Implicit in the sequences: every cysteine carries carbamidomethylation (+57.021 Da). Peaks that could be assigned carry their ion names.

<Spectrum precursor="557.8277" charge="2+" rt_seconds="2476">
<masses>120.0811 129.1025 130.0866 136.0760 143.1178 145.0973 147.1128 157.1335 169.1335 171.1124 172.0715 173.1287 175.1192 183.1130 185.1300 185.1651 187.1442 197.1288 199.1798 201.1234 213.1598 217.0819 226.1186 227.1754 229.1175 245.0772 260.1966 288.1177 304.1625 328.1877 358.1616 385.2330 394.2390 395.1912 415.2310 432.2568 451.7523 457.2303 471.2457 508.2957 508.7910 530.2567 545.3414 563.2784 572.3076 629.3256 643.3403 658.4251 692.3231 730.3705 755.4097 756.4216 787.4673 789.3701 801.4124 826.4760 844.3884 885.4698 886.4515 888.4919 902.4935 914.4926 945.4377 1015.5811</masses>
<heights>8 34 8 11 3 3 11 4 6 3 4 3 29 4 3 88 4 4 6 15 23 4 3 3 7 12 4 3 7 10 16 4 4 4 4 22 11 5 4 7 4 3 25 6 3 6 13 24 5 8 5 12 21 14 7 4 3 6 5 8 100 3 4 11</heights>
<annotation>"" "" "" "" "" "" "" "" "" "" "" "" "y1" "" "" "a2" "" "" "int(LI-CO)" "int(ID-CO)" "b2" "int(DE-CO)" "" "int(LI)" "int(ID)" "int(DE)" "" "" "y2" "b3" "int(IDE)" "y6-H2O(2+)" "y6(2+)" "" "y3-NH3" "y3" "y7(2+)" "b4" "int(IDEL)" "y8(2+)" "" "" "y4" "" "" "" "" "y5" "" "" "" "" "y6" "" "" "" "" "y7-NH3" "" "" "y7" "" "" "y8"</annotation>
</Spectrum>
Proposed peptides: {"VIDELIKER": "99%"}
PTMs: none; Chemical formula: C49H87N13O16; Precursor error: +1.3 ppm

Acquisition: Conditions of this sample: organism: Clostridium kluyveri-dominated enrichment culture; material: cell pellet; medium: mineral medium. The proteins underwent trypsin digestion. These are HCD spectra acquired on Q Exactive.